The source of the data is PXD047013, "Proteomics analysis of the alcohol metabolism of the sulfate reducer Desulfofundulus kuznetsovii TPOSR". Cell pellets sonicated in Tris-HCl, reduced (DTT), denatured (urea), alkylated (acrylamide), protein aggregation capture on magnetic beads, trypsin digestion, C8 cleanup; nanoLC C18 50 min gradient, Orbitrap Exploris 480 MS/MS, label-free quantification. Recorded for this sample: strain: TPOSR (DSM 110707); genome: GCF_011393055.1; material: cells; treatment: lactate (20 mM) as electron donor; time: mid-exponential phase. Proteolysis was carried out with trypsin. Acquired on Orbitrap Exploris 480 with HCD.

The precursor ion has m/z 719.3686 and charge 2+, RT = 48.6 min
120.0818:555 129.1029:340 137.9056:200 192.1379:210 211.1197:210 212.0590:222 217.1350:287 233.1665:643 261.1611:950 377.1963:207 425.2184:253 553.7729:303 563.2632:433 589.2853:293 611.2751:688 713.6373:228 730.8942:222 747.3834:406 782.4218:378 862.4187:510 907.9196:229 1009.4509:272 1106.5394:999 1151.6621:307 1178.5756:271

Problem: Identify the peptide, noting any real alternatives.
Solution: FLAPFDALADAMR
Probability: 0.99

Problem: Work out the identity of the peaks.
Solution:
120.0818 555 immonium F
129.1029 340 none
137.9056 200 none
192.1379 210 none
211.1197 210 none
212.0590 222 none
217.1350 287 none
233.1665 643 a2
261.1611 950 b2
377.1963 207 y3
425.2184 253 none
553.7729 303 y10^2
563.2632 433 y5
589.2853 293 y11^2
611.2751 688 none
713.6373 228 none
730.8942 222 none
747.3834 406 y7
782.4218 378 none
862.4187 510 y8
907.9196 229 none
1009.4509 272 none
1106.5394 999 y10
1151.6621 307 none
1178.5756 271 none

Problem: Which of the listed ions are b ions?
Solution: b2.

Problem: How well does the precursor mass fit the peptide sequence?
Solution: m/z calculated: 719.3634. Resulting error: +7.2 ppm.

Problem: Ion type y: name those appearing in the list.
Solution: y3, y5, y7, y8, y10 and y11.

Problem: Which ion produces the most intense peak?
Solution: m/z 1106.5394 corresponds to y10, i.e. the last 10 residues (PFDALADAMR), charge 1+.